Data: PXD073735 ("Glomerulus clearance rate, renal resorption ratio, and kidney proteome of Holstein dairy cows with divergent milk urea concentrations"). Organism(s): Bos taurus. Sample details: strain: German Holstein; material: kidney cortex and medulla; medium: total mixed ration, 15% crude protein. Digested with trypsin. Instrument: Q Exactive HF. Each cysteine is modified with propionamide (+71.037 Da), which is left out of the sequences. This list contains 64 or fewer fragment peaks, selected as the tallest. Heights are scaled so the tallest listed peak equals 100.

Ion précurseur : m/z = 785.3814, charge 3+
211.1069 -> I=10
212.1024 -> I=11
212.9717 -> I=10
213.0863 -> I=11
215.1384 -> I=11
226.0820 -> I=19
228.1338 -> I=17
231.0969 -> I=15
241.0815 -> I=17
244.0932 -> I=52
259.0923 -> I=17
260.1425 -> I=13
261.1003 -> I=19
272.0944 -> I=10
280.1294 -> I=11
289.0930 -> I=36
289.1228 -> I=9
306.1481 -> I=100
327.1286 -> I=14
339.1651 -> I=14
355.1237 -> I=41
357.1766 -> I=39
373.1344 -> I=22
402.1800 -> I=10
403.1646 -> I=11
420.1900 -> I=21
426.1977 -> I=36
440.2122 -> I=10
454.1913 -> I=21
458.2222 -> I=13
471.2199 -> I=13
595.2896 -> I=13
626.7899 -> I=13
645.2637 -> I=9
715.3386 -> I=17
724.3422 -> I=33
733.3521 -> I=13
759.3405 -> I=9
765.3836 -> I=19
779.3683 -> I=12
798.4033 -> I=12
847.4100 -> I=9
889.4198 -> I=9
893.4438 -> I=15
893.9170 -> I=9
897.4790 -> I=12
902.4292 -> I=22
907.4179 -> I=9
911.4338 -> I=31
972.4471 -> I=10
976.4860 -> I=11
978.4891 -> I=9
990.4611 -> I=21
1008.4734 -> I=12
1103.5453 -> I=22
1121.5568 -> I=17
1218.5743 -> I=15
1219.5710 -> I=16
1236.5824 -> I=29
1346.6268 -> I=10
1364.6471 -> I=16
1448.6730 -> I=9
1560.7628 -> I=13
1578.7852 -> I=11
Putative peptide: EENVGLHQTLDQTLNELNCI
Confidence: almost certain, 99%
Chemical formula: C98H160N28O37S
Precursor mass error: +0.2 ppm
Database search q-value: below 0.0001
Source protein: Tropomyosin alpha-4 chain (TPM4, A6QR15)
Residues: 265-284
Species: Bos taurus
Ion assignments: 306.1481 [y2], 420.1900 [y3], 259.0923 [b2], 373.1344 [b3], 779.3683 [b7], 907.4179 [b8], 1008.4734 [b9], 1121.5568 [b10], 1236.5824 [b11], 1364.6471 [b12], 733.3521 [b13 2+], 1578.7852 [b14], 911.4338 [b16 2+], 402.1800 [y3-H2O], 403.1646 [y3-NH3], 759.3405 [y6-NH3], 241.0815 [b2-H2O], 355.1237 [b3-H2O], 454.1913 [b4-H2O], 889.4198 [b8-H2O], 990.4611 [b9-H2O], 1103.5453 [b10-H2O], 1218.5743 [b11-H2O], 1219.5710 [b11-NH3], 1346.6268 [b12-H2O], 1448.6730 [b13-NH3], 724.3422 [b13-H2O 2+], 1560.7628 [b14-H2O], 902.4292 [b16-H2O 2+], 231.0969 [a2], 215.1384 [TL internal], 226.0820 [EN-H2O internal], 228.1338 [LN internal], 244.0932 [EN internal], 357.1766 [LDQ internal], 458.2222 [QTLD internal], 471.2199 [NELN internal]